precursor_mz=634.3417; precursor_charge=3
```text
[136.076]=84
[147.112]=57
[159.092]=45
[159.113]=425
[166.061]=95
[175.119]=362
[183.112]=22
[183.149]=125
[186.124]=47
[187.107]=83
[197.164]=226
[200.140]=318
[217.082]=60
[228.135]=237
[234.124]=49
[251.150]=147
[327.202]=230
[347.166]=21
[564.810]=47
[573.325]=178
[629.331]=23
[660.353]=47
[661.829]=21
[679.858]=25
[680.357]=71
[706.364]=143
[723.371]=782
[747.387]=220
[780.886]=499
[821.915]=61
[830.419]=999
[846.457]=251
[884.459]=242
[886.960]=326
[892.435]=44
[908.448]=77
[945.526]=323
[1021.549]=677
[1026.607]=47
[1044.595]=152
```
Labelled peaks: 175.119 -> y1, 347.166 -> y3, 564.810 -> y10^2, 629.331 -> y11^2, 679.858 -> y12^2, 723.371 -> y13^2, 780.886 -> y14^2, 830.419 -> y15^2, 886.960 -> y16^2, 884.459 -> y8-NH3, 200.140 -> internal-NL-CO, 228.135 -> internal-NL
Top hit: KIVDSTENLGEVLRGDR (confidence 0.99)
Precursor mass error: +1.0 ppm | Intensity explained: 49% | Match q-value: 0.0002 | Observed mass: 1900.003 Da

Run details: The sample derives from Arabidopsis thaliana. The study sought candidate interactors of post-Golgi Rab GTPases in Arabidopsis roots. GFP-tagged RAB-A5c, RAB-A2a and RAB-G3f were pulled down with anti-GFP beads from crosslinked microsomes, with untagged wild-type Col-0 plants as control, about three replicates per line. Interactor lists were ranked by comparing the proteomes. Sample details: strain: Col-0; material: roots; treatment: naphthyl acetic acid; dose: 5 µM; time: 3 days after treatment (17 days growth); medium: 0.3x Murashige and Skoog, 1% sucrose, liquid; extract: anti-GFP co-immunoprecipitation of crosslinked microsomes. Proteins were cut into peptides with trypsin. Acquisition was done on Q Exactive.